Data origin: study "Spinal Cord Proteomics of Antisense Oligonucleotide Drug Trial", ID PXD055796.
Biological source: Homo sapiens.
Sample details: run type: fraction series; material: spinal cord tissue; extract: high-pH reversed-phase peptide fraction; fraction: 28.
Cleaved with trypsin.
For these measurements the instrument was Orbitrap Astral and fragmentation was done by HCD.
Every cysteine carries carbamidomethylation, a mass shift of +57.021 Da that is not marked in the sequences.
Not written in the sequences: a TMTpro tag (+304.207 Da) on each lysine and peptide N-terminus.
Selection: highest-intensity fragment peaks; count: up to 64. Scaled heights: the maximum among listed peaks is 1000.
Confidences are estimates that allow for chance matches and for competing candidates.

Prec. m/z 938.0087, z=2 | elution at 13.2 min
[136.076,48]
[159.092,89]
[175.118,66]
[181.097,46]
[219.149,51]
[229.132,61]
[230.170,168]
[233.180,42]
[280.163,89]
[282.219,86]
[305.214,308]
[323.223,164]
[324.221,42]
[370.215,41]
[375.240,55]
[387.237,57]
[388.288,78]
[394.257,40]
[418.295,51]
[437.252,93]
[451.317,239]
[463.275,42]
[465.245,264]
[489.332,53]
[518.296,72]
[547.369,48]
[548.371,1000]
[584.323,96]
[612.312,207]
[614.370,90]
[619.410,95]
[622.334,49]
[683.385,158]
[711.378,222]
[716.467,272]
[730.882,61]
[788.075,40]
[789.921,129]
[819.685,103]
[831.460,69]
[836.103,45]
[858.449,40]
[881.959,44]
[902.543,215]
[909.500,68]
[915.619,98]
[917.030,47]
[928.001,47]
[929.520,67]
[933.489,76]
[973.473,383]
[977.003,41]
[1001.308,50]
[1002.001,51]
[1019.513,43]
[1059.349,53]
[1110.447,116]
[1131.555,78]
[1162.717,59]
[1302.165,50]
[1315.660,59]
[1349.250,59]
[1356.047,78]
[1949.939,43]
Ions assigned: 159.092 = immonium W | 305.214 = cleaved tag | 437.252 = a1 | 451.317 = y1 | 465.245 = b1 | 548.371 = y2 | 584.323 = a2 | 612.312 = b2 | 619.410 = y3 | 683.385 = a3 | 711.378 = b3 | 716.467 = y4 | 858.449 = b4 | 902.543 = y5 | 973.473 = b5
Putative IDs:
#1 CFVFDWPAPK: 0.99
Modifications: only the fixed ones | Molecular formula: C78[13C]14H133N15[15N]4O20S | Theoretical neutral mass: 1874.0046 Da | Mass error: -0.9 ppm | Explained intensity: 53% | Residues whose order the peaks leave open: none